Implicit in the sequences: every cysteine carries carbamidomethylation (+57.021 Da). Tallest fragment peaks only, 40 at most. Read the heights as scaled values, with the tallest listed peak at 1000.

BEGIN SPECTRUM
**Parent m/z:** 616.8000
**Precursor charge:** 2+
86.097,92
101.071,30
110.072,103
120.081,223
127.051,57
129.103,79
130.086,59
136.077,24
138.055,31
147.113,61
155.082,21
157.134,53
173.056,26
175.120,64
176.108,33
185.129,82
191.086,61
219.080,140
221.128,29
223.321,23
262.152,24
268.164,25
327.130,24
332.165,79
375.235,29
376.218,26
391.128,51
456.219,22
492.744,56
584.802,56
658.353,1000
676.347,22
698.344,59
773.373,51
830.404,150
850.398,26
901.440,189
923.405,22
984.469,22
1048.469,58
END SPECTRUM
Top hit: LAM(ox)AGDPGEISR 99%
Modifications: oxidation on M3
Formula: C50H85N15O19S
Calculated monoisotopic mass: 1231.5867 Da
Mass error: -1.0 ppm
Share of listed intensity explained: 69%
Cleavages seen: 8 of 11
Protein match: Endoplasmic reticulum transmembrane protein (SMACR_05764, A0A8S8ZNT9)
Protein positions: 155-166
Order not shown by the fragments: L1-A2, P7-E9
Assigned peaks: 175.120 y1, 262.152 y2, 375.235 y3, 658.353 y6, 773.373 y7, 830.404 y8, 901.440 y9, 1048.469 y10, 185.129 b2, 332.165 b3, 157.134 a2, 584.802 prec-64^2, 155.082 internal PG, 173.056 internal GD, 191.086 internal AM(ox)-28, 219.080 internal AM(ox), 327.130 internal GDPG, 391.128 internal M(ox)AGD, 86.097 Imm-L/I

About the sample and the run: The sample analysed here came from Sordaria macrospora. Recorded for this sample: material: mycelium; medium: biomalt maize medium (BMM), liquid; time: 3 days growth; extract: anti-TagRFP-T pulldown, in-gel tryptic digest. The digestion used trypsin. Data acquired on Q Exactive HF. Fragment m/z values are singly charged equivalents where a charge could be assigned, and as recorded otherwise.